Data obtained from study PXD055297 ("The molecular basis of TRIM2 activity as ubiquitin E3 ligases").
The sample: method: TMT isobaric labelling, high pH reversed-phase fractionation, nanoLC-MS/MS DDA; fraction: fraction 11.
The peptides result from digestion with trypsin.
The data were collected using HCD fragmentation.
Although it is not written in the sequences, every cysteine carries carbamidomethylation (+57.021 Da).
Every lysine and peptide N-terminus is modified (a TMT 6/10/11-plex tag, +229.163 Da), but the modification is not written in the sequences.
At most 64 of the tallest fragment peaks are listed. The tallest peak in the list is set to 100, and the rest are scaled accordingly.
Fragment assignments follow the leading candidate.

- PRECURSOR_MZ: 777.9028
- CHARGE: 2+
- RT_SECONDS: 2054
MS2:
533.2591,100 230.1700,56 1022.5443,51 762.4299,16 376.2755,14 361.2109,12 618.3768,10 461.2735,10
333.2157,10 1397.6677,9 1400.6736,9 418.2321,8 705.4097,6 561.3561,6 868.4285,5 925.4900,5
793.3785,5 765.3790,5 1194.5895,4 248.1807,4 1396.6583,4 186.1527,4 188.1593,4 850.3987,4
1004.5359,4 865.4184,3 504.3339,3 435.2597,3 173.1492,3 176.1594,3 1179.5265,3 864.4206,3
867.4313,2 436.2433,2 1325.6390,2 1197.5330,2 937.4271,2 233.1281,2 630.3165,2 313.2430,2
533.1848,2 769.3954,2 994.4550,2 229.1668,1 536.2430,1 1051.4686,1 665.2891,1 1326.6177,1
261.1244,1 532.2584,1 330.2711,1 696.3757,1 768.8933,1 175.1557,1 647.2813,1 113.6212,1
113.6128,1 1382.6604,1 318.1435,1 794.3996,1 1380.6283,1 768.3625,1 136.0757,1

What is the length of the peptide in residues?
11 residues in total.

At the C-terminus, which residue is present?
K, lysine.

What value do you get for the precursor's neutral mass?
Mass (neutral) 1553.791 Da, computed as (m/z − 1.00728) × 2.

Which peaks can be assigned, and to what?
- y1, 376.2755
- y2, 504.3339
- y3, 561.3561
- y4, 618.3768
- y5, 705.4097
- y6, 762.4299
- y7, 925.4900
- y8, 1022.5443
- y10, 1194.5895
- b1, 361.2109
- b2, 418.2321
- b3, 533.2591
- b4, 630.3165
- b5, 793.3785
- b6, 850.3987
- b7, 937.4271
- b8, 994.4550
- b9, 1051.4686
- b10, 1179.5265
- y8-H2O, 1004.5359
- a1, 333.2157
- a5, 765.3790
- prec-H2O^2+, 768.8933
- prec-NH3^2+, 769.3954
- PY-CO internal, 233.1281
- PY internal, 261.1244
- PYG internal, 318.1435
- Y immonium, 136.0757
- cleaved tag, 230.1700

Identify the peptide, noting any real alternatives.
{"MGDPYGSGGQK": "99%"}

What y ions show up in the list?
y1, y2, y3, y4, y5, y6, y7, y8 and y10.